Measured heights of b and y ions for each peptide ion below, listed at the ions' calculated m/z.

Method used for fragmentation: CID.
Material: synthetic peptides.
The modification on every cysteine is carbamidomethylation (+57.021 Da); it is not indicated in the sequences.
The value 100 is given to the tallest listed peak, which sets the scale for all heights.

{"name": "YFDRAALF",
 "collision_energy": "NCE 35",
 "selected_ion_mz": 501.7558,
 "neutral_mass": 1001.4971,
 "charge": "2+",
 "mz": [166.086, 279.170, 311.139, 350.207, 362.674, 419.216, 421.245, 426.166, 577.346, 582.267, 653.304, 692.373, 724.341, 837.425, 839.441],
 "I": [37.99, 23.00, 10.00, 1.00, 2.00, 33.01, 2.00, 3.00, 4.00, 3.00, 6.00, 31.01, 40.99, 100.00, 6.00],
 "ion": ["y1", "y2", "b2", "y3", "b6 2+", "b7 2+", "y4", "b3", "y5", "b4", "b5", "y6", "b6", "b7", "y7"]}

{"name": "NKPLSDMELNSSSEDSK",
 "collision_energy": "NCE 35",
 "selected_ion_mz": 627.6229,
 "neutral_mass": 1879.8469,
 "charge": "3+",
 "mz": [234.145, 243.145, 349.172, 393.694, 427.180, 453.282, 458.216, 478.214, 483.722, 514.758, 540.314, 548.244, 565.246, 571.779, 613.764, 652.278, 655.341, 658.811, 702.327, 714.793, 739.310, 766.849, 786.381, 819.862, 824.362, 853.353, 867.878, 883.909, 915.424, 966.437, 1028.508, 1095.480, 1142.551],
 "I": [13.46, 13.46, 11.54, 3.85, 11.54, 5.77, 34.62, 13.46, 28.86, 96.14, 7.69, 5.77, 32.69, 80.76, 1.92, 63.48, 15.38, 17.31, 9.61, 5.77, 78.86, 21.15, 30.76, 44.24, 44.24, 100.00, 15.38, 1.92, 67.29, 19.23, 19.23, 3.85, 3.85],
 "ion": ["y2", "b2", "y3", "b7 2+", "y8 2+", "b4", "b8 2+", "y4", "y9 2+", "b9 2+", "b5", "y10 2+", "y5", "b10 2+", "y11 2+", "y6", "b6", "b12 2+", "b13 2+", "y13 2+", "y7", "b14 2+", "b7", "y15 2+", "b15 2+", "y8", "b16 2+", "y16 2+", "b8", "y9", "b9", "y10", "b10"]}

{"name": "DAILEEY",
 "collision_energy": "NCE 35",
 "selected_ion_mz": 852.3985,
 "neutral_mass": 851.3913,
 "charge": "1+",
 "mz": [300.155, 311.124, 413.239, 440.166, 542.282, 553.250, 666.334, 671.325],
 "I": [8.00, 2.00, 10.00, 4.00, 36.01, 15.00, 7.00, 100.00],
 "ion": ["b3", "y2", "b4", "y3", "b5", "y4", "y5", "b6"]}

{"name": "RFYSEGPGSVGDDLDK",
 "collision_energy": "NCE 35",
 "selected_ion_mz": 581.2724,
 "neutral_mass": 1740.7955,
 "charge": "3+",
 "mz": [262.140, 370.672, 375.224, 381.187, 419.198, 424.703, 447.709, 467.240, 490.251, 491.225, 501.741, 530.251, 540.759, 554.272, 569.270, 605.278, 626.783, 662.299, 683.315, 684.297, 740.336, 761.368, 798.352, 848.400, 894.410, 905.421, 981.442],
 "I": [2.00, 2.00, 1.00, 4.00, 2.00, 4.00, 8.00, 4.00, 2.00, 22.00, 9.00, 10.00, 42.99, 3.00, 56.98, 6.00, 1.00, 100.00, 9.00, 5.00, 21.00, 13.00, 8.00, 4.00, 3.00, 2.00, 4.00],
 "ion": ["y2", "b6 2+", "y3", "y7 2+", "b7 2+", "y8 2+", "b8 2+", "b3", "y4", "b9 2+", "y10 2+", "y11 2+", "b10 2+", "b4", "b11 2+", "y5", "b12 2+", "y6", "b5", "b13 2+", "b6", "y7", "b15 2+", "y8", "b8", "y9", "b9"]}

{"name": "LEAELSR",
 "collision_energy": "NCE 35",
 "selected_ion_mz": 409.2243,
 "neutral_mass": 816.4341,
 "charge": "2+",
 "mz": [243.134, 262.151, 314.171, 375.235, 443.214, 504.278, 556.298, 575.315, 704.357],
 "I": [52.00, 6.00, 6.00, 7.00, 4.00, 10.00, 2.00, 100.00, 6.00],
 "ion": ["b2", "y2", "b3", "y3", "b4", "y4", "b5", "y5", "y6"]}

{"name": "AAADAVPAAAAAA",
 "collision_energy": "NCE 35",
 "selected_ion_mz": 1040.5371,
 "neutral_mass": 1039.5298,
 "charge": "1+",
 "mz": [499.251, 542.293, 596.304, 641.362, 667.341, 712.399, 738.378, 809.415, 880.452, 898.463, 951.489],
 "I": [4.00, 52.98, 2.00, 10.00, 6.00, 11.00, 18.99, 35.01, 62.01, 2.00, 100.00],
 "ion": ["b6", "y7", "b7", "y8", "b8", "y9", "b9", "b10", "b11", "y11", "b12"]}

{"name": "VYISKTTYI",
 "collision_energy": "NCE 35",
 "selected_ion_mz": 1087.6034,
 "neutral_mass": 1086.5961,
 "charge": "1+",
 "mz": [376.223, 463.255, 591.350, 625.356, 692.398, 712.388, 793.445, 825.472, 956.509],
 "I": [3.00, 6.00, 11.00, 5.00, 26.00, 14.00, 24.00, 5.00, 100.00],
 "ion": ["b3", "b4", "b5", "y5", "b6", "y6", "b7", "y7", "b8"]}